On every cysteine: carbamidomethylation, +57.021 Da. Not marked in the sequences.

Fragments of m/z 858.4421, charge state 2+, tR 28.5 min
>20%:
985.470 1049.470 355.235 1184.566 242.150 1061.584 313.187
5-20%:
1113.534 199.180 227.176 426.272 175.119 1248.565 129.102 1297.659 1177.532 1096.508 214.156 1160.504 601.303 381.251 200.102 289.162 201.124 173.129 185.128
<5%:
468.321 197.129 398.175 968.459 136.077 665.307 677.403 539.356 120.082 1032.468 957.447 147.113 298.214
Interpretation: LLQLAQPSAEQM[+15.9949]TNR, 0.99
Mods: oxidation on M12
Elemental formula: C71H122N22O25S
Calculated monoisotopic mass: 1714.8672 Da
Precursor error: +1.4 ppm
Matched intensity: 77%
Cleavages seen: 8 of 14
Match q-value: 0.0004
Taxon: Leishmania mexicana
Neutral mass: 1714.870 Da
Interpreted peaks:
y1	175.12
a2	199.18
b2	227.18
y2	289.16
int. QLA	313.19
b3	355.24
int. LQLA	426.27
b4	468.32
b5	539.36
y5-CH4SO	601.30
y5	665.31
y9-CH4SO	985.47
y9	1049.47
y10-CH4SO	1113.53
y10-NH3	1160.50
y10	1177.53
y11-CH4SO	1184.57
y11	1248.57
y12-CH4SO	1297.66

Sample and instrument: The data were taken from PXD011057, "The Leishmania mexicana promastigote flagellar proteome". Sample from Leishmania mexicana MHOM/GT/2001/U1103. Conditions of this sample: run type: fraction series; time: promastigote stage; material: deflagellated cell bodies; extract: detergent-soluble (1% octylglucoside supernatant); fraction: gel slice 3. Digestion was done with trypsin. The peptides were measured on Q Exactive.